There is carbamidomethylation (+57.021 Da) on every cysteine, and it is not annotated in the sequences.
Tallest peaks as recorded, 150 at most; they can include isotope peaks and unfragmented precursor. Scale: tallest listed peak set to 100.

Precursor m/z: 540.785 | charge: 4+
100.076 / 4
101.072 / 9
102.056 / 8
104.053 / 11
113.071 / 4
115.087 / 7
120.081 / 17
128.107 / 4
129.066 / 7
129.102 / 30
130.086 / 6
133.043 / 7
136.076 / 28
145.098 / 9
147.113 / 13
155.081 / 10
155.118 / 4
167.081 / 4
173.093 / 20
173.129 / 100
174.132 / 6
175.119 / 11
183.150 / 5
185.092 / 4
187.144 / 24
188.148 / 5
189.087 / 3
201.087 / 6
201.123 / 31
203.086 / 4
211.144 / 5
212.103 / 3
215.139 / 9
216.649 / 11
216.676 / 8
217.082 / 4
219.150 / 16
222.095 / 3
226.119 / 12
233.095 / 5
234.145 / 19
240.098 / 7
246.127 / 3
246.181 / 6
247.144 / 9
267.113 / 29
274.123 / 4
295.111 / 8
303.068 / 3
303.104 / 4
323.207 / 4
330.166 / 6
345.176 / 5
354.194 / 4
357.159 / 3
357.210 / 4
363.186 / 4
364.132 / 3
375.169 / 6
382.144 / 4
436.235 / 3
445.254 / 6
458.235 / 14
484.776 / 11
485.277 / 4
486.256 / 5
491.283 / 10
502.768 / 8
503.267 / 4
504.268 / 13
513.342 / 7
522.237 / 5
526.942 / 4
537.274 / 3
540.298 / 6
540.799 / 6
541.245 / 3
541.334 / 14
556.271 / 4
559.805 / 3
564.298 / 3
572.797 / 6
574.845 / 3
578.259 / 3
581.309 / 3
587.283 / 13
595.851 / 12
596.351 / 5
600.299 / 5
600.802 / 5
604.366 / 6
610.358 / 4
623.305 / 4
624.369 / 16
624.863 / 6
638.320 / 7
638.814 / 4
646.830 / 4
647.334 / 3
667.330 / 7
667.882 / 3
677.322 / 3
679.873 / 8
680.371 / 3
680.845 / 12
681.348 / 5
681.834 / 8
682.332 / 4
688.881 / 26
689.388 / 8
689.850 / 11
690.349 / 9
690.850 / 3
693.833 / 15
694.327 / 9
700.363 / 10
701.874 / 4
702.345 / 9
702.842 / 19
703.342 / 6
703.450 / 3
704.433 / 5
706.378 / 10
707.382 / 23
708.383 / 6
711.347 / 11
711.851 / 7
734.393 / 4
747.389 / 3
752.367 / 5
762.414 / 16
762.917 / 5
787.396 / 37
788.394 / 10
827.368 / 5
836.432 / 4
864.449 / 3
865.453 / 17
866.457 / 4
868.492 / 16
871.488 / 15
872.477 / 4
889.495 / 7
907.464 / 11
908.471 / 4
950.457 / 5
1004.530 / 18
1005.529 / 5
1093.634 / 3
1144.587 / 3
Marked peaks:
mz,ion
129.102,y1-H2O
136.076,Y immonium
147.113,y1
504.268,y4
101.072,Q immonium
102.056,E immonium
133.043,C(cam) immonium
667.330,y5
513.342,b5
130.086,y1-NH3
246.181,y2
445.254,b12+++
486.256,y4-H2O
827.368,y6
357.210,y3-H2O
610.358,b11++
747.389,b13++
574.845,b10++
Putative peptide: KLTGIKHELQANCYEEVK 90%
Modifications: only the fixed ones | Monoisotopic mass: 2159.1045 Da | Bonds covered: 8 of 17 | Species: Homo sapiens | Neutral mass: 2159.111 Da | Order not fixed by the main ion series: K1-I5, K6-Q10
Apparently also in the isolation window: MYSIEPADR/2 at m/z 541.25, with y1 175.119, b2 295.111, b3 382.144, y4 458.235, y5 587.283, y6 700.363, y7 787.396, y8 950.457

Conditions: Sampled organism(s): Homo sapiens. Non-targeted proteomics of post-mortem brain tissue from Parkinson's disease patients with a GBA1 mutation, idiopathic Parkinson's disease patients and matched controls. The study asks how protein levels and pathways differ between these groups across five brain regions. Conditions of this sample: material: brain tissue; clinical group: idiopathic Parkinson's disease. Protein cleavage by trypsin. Run on Q Exactive HF, fragmented with HCD.